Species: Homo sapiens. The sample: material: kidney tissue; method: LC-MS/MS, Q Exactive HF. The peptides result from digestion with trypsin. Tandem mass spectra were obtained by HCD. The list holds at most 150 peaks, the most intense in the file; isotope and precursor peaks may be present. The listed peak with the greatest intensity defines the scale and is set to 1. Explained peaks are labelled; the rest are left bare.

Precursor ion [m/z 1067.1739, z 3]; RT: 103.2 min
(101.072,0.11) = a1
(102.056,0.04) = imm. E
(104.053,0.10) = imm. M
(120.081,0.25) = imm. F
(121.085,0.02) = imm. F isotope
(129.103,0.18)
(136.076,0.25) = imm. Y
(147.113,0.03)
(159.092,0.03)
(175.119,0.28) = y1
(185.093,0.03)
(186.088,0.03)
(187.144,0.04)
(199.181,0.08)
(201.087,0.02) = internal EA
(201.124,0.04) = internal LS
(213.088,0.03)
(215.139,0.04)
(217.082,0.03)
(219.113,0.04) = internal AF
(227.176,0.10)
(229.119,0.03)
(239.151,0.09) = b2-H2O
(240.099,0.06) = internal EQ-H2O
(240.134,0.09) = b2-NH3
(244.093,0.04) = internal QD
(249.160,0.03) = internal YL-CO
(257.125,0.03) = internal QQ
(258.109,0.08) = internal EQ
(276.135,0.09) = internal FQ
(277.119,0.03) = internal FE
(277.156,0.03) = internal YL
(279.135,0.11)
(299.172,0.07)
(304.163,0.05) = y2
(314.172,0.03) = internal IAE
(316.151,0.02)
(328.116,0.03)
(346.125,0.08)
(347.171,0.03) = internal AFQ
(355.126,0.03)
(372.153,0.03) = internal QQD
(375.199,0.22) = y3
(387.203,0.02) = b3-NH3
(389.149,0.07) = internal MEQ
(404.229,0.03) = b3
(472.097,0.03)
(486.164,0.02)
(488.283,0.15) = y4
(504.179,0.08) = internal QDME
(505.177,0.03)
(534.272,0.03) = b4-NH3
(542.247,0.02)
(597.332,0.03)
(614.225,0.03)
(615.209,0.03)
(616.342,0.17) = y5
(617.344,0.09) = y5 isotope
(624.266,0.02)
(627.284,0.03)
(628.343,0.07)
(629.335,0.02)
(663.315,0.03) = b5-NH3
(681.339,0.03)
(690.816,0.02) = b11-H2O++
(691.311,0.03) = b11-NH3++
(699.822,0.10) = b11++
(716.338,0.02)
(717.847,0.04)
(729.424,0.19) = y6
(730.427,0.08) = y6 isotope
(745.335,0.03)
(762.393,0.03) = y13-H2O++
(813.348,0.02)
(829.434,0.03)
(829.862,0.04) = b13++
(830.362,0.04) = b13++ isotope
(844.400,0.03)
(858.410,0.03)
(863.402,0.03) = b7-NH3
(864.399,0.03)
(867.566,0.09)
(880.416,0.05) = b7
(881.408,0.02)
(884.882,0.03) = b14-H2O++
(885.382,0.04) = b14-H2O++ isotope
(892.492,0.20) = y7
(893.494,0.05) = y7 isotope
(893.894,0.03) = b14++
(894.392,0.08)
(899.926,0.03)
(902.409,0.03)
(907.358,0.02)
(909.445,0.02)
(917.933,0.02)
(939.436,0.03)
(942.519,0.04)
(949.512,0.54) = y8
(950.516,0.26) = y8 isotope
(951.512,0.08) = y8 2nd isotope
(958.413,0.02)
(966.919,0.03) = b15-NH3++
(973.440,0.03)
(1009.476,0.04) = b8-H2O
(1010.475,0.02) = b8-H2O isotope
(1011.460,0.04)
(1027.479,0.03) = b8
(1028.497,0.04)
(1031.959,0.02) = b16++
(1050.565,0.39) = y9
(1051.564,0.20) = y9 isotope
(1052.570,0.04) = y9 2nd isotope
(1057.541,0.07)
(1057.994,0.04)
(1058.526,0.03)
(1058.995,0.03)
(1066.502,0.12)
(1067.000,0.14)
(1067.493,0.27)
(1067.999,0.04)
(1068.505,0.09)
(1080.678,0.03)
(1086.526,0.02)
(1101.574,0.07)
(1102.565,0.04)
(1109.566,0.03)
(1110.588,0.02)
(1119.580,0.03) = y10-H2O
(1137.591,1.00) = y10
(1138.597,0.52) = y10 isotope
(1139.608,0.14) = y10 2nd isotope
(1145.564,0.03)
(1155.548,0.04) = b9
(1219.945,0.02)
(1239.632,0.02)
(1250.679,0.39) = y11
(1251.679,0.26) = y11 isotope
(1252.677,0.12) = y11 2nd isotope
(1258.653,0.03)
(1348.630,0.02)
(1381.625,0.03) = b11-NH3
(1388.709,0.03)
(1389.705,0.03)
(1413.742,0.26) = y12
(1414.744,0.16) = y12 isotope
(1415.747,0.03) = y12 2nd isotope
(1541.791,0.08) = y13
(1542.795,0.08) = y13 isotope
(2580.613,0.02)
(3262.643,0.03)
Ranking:
  QKFFEEAFQQDMEQYLSTGYLQIAER: 99%
Modified residues: none
Formula: C144H211N35O46S
Calculated monoisotopic mass: 3198.4968 Da
Precursor mass error: +1.0 ppm
Observed mass: 3198.500 Da
Stretches of unproven order: Q1-F3, F4-A7, Q10-D11, M12-E13